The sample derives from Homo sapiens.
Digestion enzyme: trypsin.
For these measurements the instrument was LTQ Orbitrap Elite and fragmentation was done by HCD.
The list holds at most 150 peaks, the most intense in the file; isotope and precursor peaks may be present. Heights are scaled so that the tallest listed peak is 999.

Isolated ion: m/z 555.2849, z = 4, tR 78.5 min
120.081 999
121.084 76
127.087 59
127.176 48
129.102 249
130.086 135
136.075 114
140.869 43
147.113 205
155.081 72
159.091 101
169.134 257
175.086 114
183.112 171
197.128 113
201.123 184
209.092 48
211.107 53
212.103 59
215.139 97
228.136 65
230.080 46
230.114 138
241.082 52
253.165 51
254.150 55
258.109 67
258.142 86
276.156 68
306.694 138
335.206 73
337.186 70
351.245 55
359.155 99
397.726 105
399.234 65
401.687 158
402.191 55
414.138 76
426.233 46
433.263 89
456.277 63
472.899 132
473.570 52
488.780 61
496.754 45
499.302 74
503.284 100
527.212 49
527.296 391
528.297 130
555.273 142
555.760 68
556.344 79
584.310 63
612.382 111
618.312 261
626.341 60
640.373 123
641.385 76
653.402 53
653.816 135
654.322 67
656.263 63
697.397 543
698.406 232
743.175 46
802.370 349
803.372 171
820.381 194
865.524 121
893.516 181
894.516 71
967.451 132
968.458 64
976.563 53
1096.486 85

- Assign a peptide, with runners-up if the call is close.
  LREQLGPVTQEFW[Oxidation]DNLEK (probable)

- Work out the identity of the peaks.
  F immonium: 120.081
F immonium 13C: 121.084
b2-NH3^2+: 127.087
y1-H2O: 129.102
y1-NH3: 130.086
y1: 147.113
internal-GP: 155.081
W immonium: 159.091
internal-PV-CO: 169.134
internal-VT-H2O: 183.112
internal-PV: 197.128
internal-VT: 201.123
internal-TQ-H2O: 212.103
internal-NL: 228.136
internal-TQ: 230.114
b2-NH3: 253.165
internal-GPV: 254.150
internal-EQ: 258.109
y2-H2O: 258.142
y2: 276.156
internal-TQE: 359.155
b7^2+: 397.726
b3: 399.234
y6-H2O^2+: 401.687
y6-H2O^2+ 13C: 402.191
internal-PVTQ: 426.233
b9-H2O^2+: 488.780
y4: 503.284
b4: 527.296
b4 13C: 528.297
internal-PVTQE: 555.273
a5: 612.382
y5: 618.312
b11^2+: 626.341
b5: 640.373
b6: 697.397
b6 13C: 698.406
y6-H2O: 802.370
y6-H2O 13C: 803.372
y6: 820.381
a8: 865.524
b8: 893.516
b8 13C: 894.516
y7: 967.451
y7 13C: 968.458
b9-H2O: 976.563
y8: 1096.486